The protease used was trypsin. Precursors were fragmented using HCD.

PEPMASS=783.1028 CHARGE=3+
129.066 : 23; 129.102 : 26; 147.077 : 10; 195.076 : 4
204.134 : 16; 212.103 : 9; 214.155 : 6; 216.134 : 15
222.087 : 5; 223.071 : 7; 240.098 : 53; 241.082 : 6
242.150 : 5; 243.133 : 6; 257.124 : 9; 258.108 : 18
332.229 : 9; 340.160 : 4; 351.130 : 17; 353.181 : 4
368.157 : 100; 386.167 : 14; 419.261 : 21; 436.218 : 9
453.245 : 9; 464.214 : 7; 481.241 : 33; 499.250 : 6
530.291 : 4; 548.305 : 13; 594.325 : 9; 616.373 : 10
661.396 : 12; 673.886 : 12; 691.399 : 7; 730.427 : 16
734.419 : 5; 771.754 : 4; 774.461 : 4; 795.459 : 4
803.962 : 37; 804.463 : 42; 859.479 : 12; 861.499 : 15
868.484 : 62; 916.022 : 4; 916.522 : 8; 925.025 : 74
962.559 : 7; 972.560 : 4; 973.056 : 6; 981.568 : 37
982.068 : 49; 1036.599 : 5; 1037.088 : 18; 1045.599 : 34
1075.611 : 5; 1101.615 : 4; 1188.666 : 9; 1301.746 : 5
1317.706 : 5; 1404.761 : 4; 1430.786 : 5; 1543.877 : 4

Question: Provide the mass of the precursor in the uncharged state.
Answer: Evaluating 3 × (m/z − 1.00728) gives 2346.287 Da.

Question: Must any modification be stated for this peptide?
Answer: Negative.

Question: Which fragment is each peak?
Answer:
204.134 → y2 +GK
332.229 → y3 +K
419.261 → y4 +S
548.305 → y5 +E
861.499 → y8 +SLL
962.559 → y9 +T
616.373 → y11^2+ +RL
673.886 → y12^2+ +D
730.427 → y13^2+ +L
803.962 → y14^2+ +F
868.484 → y15^2+ +E
925.025 → y16^2+ +L
981.568 → y17^2+ +L
1045.599 → y18^2+ +Q
258.108 → b2 +EQ
386.167 → b3 +Q
499.250 → b4 +L
129.102 → y1-H2O
530.291 → y5-H2O
859.479 → y15-H2O^2+
916.022 → y16-H2O^2+
972.560 → y17-H2O^2+
973.056 → y17-NH3^2+
1036.599 → y18-H2O^2+
1037.088 → y18-NH3^2+
240.098 → b2-H2O
241.082 → b2-NH3
368.157 → b3-H2O
481.241 → b4-H2O
594.325 → b5-H2O
214.155 → int. QL-CO
216.134 → int. SK
242.150 → int. QL
243.133 → int. LE
257.124 → int. QQ
804.463 → y14^2+ M+1
916.522 → y16-H2O^2+ M+1
982.068 → y17^2+ M+1

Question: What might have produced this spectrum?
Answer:
* EQQLLEFLDRLTSLLESKGK [99%]

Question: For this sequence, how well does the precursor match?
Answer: Theoretical m/z 783.1004; mass error +3.0 ppm.

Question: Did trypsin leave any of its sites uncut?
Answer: Count: 2. Location: after R10 and K18.

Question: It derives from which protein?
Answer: Tetratricopeptide repeat protein 5 (TTC5, Q8N0Z6), residues 264 to 283.

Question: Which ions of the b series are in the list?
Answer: b2, b3 and b4.